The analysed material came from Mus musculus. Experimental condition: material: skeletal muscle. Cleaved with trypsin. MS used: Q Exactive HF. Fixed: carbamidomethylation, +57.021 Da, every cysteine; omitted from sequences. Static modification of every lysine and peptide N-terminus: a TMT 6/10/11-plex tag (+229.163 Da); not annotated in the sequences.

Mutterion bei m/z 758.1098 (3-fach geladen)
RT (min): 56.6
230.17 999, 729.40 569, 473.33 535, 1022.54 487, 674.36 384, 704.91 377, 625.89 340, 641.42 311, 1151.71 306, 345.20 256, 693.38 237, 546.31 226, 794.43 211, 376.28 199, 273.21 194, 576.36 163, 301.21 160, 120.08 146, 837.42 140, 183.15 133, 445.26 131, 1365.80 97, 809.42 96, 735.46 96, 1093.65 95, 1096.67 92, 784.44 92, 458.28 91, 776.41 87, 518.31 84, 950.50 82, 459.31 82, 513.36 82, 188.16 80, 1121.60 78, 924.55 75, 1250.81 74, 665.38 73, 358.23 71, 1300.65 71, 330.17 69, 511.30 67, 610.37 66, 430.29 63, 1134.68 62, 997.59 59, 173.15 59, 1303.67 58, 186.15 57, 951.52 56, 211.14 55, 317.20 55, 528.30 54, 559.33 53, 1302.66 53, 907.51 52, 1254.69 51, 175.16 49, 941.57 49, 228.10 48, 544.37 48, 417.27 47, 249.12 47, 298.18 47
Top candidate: AGSTFTIDVPISGRPAPK [very strong, 99%]
Modifications: only the fixed ones
Formula: C97[13C]8H172N24[15N]2O29
Matched intensity: 63%
Backbone bonds with an ion: 14 of 17
From protein: Titin (Ttn, A2ASS6)
Taxon: Mus musculus
Order not fixed by the main ion series: P10-I11, S12-R14
Peak assignments: 120.08 (F immonium) | 183.15 (internal PI-CO) | 211.14 (internal PI) | 230.17 (intact tag) | 249.12 (internal TF) | 273.21 (a1) | 298.18 (internal PIS) | 301.21 (b1) | 330.17 (internal TID) | 358.23 (b2) | 376.28 (y1) | 417.27 (a3) | 445.26 (b3) | 473.33 (y2) | 511.30 (internal PISGR) | 518.31 (a4) | 528.30 (b4-H2O) | 544.37 (y3) | 546.31 (b4) | 576.36 (y9++) | 625.89 (y10++) | 641.42 (y4) | 665.38 (a5) | 693.38 (b5) | 776.41 (b6-H2O) | 794.43 (b6) | 907.51 (b7) | 924.55 (y7-NH3) | 941.57 (y7) | 1022.54 (b8) | 1121.60 (b9) | 1134.68 (y9-NH3) | 1151.71 (y9) | 1365.80 (y11)